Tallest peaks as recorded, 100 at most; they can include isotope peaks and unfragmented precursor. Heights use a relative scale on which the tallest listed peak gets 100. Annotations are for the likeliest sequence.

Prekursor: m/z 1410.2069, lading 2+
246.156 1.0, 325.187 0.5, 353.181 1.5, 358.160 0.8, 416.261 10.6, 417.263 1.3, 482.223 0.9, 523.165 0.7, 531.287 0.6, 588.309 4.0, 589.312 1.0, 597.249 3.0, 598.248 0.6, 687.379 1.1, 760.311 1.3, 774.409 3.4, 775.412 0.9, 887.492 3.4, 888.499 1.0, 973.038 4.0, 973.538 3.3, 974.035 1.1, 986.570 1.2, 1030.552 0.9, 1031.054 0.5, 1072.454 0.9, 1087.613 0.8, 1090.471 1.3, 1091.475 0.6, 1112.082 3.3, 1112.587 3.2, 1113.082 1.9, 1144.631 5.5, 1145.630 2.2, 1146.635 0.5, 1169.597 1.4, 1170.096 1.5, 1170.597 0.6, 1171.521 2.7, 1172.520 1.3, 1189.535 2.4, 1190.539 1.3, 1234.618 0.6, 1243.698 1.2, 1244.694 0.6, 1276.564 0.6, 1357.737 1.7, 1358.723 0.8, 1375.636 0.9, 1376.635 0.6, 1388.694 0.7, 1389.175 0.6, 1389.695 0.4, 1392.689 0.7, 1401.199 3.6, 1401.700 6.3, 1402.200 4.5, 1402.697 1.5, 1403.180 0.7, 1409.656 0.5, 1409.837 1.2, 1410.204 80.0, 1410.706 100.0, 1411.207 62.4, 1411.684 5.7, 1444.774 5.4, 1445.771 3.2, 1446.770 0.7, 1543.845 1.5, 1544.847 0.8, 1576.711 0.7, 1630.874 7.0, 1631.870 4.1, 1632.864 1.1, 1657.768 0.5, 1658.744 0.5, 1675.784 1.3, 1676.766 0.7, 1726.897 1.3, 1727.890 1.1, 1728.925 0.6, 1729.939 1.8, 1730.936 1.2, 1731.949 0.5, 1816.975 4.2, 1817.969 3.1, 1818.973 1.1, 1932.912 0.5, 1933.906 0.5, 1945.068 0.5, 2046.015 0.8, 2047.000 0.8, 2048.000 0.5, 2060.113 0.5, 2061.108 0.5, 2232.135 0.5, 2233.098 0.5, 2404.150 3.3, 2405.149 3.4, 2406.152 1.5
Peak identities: {"246.156": "y2 +AR", "416.261": "y4 +GI", "531.287": "y5 +D", "588.309": "y6 +G", "687.379": "y7 +V", "1087.613": "y11", "1144.631": "y12 +G", "1243.698": "y13 +V", "1357.737": "y14 +N", "1444.774": "y15 +S", "1543.845": "y16 +V", "1630.874": "y17 +S", "1729.939": "y18 +V", "1816.975": "y19 +S", "1945.068": "y20 +K", "973.038": "y20++", "2060.113": "y21 +D", "1030.552": "y21++", "1112.082": "y22++ +Y", "1169.597": "y23++ +D", "353.181": "b3 +(pyro)-QQI", "482.223": "b4 +E", "597.249": "b5 +D", "760.311": "b6 +Y", "1090.471": "b9 +DKS", "1189.535": "b10 +V", "1276.564": "b11 +S", "1375.636": "b12 +V", "1576.711": "b14 +SN", "1675.784": "b15 +V", "2404.150": "b23", "1072.454": "b9-H2O", "1171.521": "b10-H2O", "1657.768": "b15-H2O", "1658.744": "b15-NH3", "325.187": "a3", "1401.199": "prec-H2O++", "1410.204": "prec++", "358.160": "internal IED", "523.165": "internal EDYD", "417.263": "y4 M+1", "589.312": "y6 M+1", "598.248": "b5 M+1", "973.538": "y20++ M+1", "974.035": "y20++ M+2", "1031.054": "y21++ M+1", "1091.475": "b9 M+1", "1112.587": "y22++ M+1", "1113.082": "y22++ M+2", "1145.630": "y12 M+1", "1146.635": "y12 M+2", "1170.096": "y23++ M+1", "1170.597": "y23++ M+2", "1172.520": "b10-H2O M+1", "1190.539": "b10 M+1", "1244.694": "y13 M+1", "1376.635": "b12 M+1", "1401.700": "prec-H2O++ M+1", "1402.200": "prec-H2O++ M+2", "1402.697": "prec-H2O++ M+3", "1410.706": "prec++ M+1", "1411.207": "prec++ M+2", "1445.771": "y15 M+1", "1446.770": "y15 M+2", "1544.847": "y16 M+1", "1631.870": "y17 M+1", "1632.864": "y17 M+2", "1730.936": "y18 M+1", "1731.949": "y18 M+2", "1817.969": "y19 M+1", "1818.973": "y19 M+2", "2061.108": "y21 M+1", "2405.149": "b23 M+1", "2406.152": "b23 M+2"}
Likeliest peptide: (pyro)-QQIEDYDKSVSVSNVGSVLTVGDGIAR, 50% or (pyro)-QQIEDYDKSVSVSNVGSLVTVGDGIAR, 50%
The order of two neighbouring residues is in doubt.

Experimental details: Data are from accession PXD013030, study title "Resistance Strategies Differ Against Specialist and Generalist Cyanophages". Sample conditions: organism: Synechococcus; treatment: cyanophage infection. Proteins were proteolysed with trypsin. How were the spectra acquired? On Q Exactive, using HCD.